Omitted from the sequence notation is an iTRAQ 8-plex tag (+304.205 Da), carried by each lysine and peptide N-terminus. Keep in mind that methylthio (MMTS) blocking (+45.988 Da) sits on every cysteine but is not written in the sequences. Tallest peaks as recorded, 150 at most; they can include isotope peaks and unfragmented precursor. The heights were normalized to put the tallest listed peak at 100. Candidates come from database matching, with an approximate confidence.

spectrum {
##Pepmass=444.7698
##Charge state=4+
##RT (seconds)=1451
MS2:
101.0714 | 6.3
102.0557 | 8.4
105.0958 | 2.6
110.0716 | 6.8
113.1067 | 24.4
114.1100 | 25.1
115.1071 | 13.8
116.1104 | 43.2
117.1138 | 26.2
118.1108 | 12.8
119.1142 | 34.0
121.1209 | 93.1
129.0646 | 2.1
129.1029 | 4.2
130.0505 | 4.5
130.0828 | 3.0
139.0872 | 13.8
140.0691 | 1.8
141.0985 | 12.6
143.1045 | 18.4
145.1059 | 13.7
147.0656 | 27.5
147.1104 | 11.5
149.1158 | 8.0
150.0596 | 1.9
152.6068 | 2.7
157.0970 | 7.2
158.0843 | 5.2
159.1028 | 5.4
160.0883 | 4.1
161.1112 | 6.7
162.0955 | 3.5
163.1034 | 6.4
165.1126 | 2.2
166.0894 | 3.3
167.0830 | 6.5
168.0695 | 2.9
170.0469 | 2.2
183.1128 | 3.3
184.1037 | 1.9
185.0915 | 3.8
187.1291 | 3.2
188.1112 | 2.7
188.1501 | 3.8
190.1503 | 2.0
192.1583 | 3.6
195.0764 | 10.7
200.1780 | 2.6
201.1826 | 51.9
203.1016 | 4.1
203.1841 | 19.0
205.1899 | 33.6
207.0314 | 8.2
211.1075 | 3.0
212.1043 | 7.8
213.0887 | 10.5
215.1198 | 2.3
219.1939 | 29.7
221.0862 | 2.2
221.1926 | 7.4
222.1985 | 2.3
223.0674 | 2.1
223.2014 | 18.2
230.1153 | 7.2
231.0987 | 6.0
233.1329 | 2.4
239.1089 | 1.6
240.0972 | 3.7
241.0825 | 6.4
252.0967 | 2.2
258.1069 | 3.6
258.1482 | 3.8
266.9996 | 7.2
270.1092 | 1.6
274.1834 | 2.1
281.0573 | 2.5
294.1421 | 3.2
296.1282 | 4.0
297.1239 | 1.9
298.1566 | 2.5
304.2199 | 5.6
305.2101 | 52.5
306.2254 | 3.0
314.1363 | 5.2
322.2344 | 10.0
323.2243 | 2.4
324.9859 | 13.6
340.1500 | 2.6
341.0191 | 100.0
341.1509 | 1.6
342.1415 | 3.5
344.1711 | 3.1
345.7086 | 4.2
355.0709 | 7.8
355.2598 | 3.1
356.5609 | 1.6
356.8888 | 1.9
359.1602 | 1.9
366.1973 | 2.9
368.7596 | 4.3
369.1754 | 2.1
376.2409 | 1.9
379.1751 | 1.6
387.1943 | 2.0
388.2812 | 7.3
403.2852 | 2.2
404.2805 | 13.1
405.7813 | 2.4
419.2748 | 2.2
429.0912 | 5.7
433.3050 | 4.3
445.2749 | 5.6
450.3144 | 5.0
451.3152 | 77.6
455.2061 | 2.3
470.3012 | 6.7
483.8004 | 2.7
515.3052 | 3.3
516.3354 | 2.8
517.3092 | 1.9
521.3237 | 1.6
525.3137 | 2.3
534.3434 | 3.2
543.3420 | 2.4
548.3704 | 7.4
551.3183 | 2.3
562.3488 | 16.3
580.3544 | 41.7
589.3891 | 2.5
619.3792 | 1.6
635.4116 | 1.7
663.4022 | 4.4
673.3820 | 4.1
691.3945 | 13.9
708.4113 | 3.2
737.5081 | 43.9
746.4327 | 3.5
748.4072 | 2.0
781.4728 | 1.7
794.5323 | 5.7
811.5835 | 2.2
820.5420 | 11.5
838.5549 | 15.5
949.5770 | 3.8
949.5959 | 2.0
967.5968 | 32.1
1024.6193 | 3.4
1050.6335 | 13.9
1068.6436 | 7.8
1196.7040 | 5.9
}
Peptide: KTETQEK
Confidence: firm
Elemental formula: C56[13C]21H134N19[15N]3O24; Error: -3.1 ppm; Cleavages seen: 6 of 6; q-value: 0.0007; Observed mass: 1775.050 Da
Annotated peaks: 101.0714: imm. Q, 102.0557: imm. E, 113.1067: tag reporter, 114.1100: tag reporter, 115.1071: tag reporter, 116.1104: tag reporter, 117.1138: tag reporter, 118.1108: tag reporter, 119.1142: tag reporter, 121.1209: tag reporter, 305.2101: cleaved tag, 345.7086: y3-H2O^2+, 433.3050: y1-H2O, 451.3152: y1, 562.3488: y2-H2O, 580.3544: y2, 691.3945: y3-NH3, 708.4113: y3, 737.5081: b1, 820.5420: b2-H2O, 838.5549: b2, 967.5968: b3, 1050.6335: b4-H2O, 1068.6436: b4, 1196.7040: b5

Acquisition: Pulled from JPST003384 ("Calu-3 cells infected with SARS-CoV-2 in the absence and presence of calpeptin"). Sample origin: Homo sapiens. The sample: strain: Calu-3; material: cells. The digestion used trypsin. The measurements were made on TripleTOF 5600.